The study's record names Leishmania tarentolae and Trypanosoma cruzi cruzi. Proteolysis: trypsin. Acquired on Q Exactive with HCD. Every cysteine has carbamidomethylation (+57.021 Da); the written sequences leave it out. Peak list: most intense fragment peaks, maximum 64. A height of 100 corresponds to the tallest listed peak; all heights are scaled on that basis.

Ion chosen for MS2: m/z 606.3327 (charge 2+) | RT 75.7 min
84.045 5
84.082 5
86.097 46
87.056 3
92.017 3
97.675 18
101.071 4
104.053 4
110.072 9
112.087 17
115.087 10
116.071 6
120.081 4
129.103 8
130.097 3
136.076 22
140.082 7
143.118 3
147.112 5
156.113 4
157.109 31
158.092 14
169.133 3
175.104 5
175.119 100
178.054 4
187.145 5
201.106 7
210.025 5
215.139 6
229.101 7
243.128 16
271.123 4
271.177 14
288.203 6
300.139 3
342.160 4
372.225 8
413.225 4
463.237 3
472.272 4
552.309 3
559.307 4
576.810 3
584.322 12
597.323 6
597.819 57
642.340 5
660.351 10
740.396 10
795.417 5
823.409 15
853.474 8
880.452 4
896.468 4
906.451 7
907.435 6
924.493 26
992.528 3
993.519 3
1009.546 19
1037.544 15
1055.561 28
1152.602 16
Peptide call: RMALSTYTLR
Confidence: very strong, 99%
PTMs: none
Mass error: +1.3 ppm
Matched intensity: 68%
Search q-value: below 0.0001
Protein match: Ribosomal protein L9 domain-containing protein (LtaPh_0802300, A0A640K9C0)
Taxon: Leishmania tarentolae
Precursor neutral mass: 1210.651 Da
Peaks accounted for: 175.119 y1; 597.819 precursor-17(2+); 86.097 L/I immonium; 157.109 y1-18; 1055.561 y9; 136.076 Y immonium; 1009.546 a9; 112.087 R-17 immonium; 823.409 b7; 1037.544 b9; 158.092 y1-17; 271.177 y2-17; 740.396 y6; 660.351 b6; 372.225 y3-17; 853.474 y7; 906.451 b8-18; 597.323 precursor-18(2+); 215.139 int. TL; 288.203 y2; 907.435 b8-17; 187.145 int. TL-28; 642.340 b6-18; 795.417 a7; 472.272 b4; 559.307 b5; 271.123 b2-17; 104.053 M immonium; 342.160 b3-17; 552.309 y4